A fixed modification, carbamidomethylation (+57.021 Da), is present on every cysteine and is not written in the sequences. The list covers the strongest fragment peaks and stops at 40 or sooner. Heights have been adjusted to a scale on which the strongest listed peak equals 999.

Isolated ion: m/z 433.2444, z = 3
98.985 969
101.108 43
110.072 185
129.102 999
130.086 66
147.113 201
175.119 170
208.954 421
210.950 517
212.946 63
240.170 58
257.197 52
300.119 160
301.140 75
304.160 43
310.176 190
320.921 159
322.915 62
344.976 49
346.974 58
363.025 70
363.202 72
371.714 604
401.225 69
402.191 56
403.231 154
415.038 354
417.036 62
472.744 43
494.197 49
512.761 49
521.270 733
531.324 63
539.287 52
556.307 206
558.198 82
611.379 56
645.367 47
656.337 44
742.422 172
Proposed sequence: KKPSDPNKVER
Chance of being right: 99%
Also possible: none
Chemical formula: C55H96N18O18; Calculated mass: 1296.7150 Da; Precursor mass error: -2.8 ppm; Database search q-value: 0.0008
Fragment assignments:
98.985 969 n/a
101.108 43 a(1)
110.072 185 n/a
129.102 999 b(2)(2+)
130.086 66 n/a
147.113 201 n/a
175.119 170 y(1)
208.954 421 n/a
210.950 517 n/a
212.946 63 n/a
240.170 58 b(2)-NH3
257.197 52 b(2)
300.119 160 internal PSD
301.140 75 n/a
304.160 43 y(2)
310.176 190 n/a
320.921 159 n/a
322.915 62 n/a
344.976 49 n/a
346.974 58 n/a
363.025 70 n/a
363.202 72 y(6)-NH3(2+)
371.714 604 y(6)(2+)
401.225 69 n/a
402.191 56 n/a
403.231 154 y(3)
415.038 354 n/a
417.036 62 n/a
472.744 43 y(8)(2+)
494.197 49 n/a
512.761 49 y(9)-NH3(2+)
521.270 733 y(9)(2+)
531.324 63 y(4)
539.287 52 b(5)-NH3
556.307 206 b(5)
558.198 82 n/a
611.379 56 n/a
645.367 47 y(5)
656.337 44 n/a
742.422 172 y(6)

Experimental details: Digestion: trypsin.